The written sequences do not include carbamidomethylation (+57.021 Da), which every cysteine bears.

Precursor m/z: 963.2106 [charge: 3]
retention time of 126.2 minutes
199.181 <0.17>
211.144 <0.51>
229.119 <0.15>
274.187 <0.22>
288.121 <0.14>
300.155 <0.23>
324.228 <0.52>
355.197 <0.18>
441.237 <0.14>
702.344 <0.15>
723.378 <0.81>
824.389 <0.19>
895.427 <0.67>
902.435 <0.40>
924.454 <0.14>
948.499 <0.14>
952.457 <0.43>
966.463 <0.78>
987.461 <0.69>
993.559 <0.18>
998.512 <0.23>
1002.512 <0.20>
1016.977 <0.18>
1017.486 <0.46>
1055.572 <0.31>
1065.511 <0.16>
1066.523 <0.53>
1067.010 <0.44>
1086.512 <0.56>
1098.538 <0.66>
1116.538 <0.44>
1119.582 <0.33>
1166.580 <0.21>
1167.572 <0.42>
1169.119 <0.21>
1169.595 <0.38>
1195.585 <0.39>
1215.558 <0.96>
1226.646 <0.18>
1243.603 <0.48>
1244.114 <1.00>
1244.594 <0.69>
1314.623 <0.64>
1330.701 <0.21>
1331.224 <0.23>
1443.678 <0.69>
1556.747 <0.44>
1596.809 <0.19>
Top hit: KVPIIVELTGQINSSLSDIRYELATK
Reliability: 0.60
Matched peaks: 211.144 b2-NH3; 993.559 y8; 998.512 y18²⁺; 1119.582 y20²⁺; 1169.119 y21²⁺; 1330.701 y24²⁺; 1596.809 y14

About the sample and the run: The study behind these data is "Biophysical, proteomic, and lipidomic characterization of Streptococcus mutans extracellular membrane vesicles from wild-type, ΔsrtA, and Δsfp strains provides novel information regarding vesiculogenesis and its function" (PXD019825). The sample comes from Streptococcus mutans serotype C. Experimental condition: material: cytoplasmic membrane; medium: Terleckyj defined medium; genotype: srtA deletion. The peptides result from digestion with trypsin. Spectra from Q Exactive HF.